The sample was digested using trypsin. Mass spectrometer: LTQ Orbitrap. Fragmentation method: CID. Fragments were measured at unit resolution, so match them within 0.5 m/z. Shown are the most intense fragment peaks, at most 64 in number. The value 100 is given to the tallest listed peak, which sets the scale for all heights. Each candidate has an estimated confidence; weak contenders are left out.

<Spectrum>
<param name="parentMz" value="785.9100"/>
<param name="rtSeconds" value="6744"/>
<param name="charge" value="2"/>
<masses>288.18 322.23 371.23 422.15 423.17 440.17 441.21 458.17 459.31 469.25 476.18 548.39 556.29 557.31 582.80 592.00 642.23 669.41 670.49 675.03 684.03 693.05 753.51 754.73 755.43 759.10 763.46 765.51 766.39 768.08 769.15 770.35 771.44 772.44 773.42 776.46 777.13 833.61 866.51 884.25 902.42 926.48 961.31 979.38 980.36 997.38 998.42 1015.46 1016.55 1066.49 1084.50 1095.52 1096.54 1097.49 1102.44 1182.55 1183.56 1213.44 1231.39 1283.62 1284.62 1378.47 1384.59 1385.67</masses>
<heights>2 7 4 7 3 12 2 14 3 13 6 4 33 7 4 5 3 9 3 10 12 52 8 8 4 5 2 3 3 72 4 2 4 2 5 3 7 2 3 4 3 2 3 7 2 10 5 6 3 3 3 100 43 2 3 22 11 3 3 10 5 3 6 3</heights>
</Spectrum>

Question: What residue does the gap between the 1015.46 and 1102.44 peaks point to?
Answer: A difference of 86.98 is observed; it matches serine (S), residue mass 87.03.

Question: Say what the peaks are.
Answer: 322.23 [y2], 469.25 [y3], 556.29 [y4], 669.41 [y5], 1095.52 [y9], 548.39 [y9 2+], 1182.55 [y10], 1283.62 [y11], 1384.59 [y12], 693.05 [y12 2+], 288.18 [b3], 476.18 [b5], 902.42 [b9], 1015.46 [b10], 1102.44 [b11], 684.03 [y12-H2O 2+], 371.23 [b4-H2O], 458.17 [b5-H2O], 642.23 [b7-H2O], 771.44 [b8-H2O], 997.38 [b10-H2O], 1084.50 [b11-H2O], 459.31 [b5-H2O iso1], 557.31 [y4 iso1], 670.49 [y5 iso1], 772.44 [b8-H2O iso1], 1016.55 [b10 iso1], 1096.54 [y9 iso1], 1183.56 [y10 iso1], 1284.62 [y11 iso1], 1385.67 [y12 iso1]

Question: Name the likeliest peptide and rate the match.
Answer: SVTTSPSELLSFFR
How sure: 0.99

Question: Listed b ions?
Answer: b3, b5, b9, b10 and b11.

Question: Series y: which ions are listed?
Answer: y2, y3, y4, y5, y9, y10, y11 and y12.

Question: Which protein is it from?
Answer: Pyruvate dehydrogenase E1 component subunit alpha, mitochondrial (P52902, Pisum sativum), residues 59 to 72 (not unique: other genes encoding it, 1).

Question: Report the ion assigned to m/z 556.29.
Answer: You are looking at y4 at m/z 556.29, which corresponds to the last 4 residues (SFFR), charge 1+.